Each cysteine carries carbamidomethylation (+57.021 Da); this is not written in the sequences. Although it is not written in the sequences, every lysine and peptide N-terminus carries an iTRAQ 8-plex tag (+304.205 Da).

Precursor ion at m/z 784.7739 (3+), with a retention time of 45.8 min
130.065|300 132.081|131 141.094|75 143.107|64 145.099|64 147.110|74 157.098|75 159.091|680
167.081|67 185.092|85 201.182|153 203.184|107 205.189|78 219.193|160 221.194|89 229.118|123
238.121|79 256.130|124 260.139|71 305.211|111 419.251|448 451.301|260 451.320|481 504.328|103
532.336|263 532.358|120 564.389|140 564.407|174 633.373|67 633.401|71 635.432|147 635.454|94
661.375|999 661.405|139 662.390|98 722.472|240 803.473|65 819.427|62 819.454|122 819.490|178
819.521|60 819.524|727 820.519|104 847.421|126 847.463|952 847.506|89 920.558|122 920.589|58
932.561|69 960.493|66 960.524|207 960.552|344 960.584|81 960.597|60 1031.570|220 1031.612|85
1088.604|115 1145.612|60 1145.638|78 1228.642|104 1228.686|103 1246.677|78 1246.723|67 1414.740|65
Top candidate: NLEWIAGGTWTPSALK (confidence 99%)
Modified residues: only the fixed ones
Elemental formula: C95[13C]14H170N26[15N]2O29
Theoretical neutral mass: 2351.3099 Da
Error: -4.3 ppm
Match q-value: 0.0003
From protein: VWFA domain-containing protein (COL6A2, A0ABI8AFK9)
Residues: 697-712
Residues the ladder does not order: none
Assigned peaks: y1 (451.320); y2 (564.407); y3 (635.432); y4 (722.472); y5 (819.524); y6 (920.558); b1 (419.251); b2 (532.336); b3 (661.375); b4 (847.463); b5 (960.552); b6 (1031.570); b7 (1088.604); b8 (1145.638); b9 (1246.677); y9-H2O (1246.723); b9-H2O (1228.642); b10-H2O (1414.740); internal PS-CO (157.098); internal PS-H2O (167.081); internal PS (185.092); internal PSA (256.130); imm(W) (159.091); tag ion (305.211)

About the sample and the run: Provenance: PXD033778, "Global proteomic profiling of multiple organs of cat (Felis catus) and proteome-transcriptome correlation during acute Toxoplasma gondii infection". The sample material stems from Felis catus. Experimental condition: time: 7 days post-infection. Cleavage enzyme: trypsin. Instrument | TripleTOF 5600.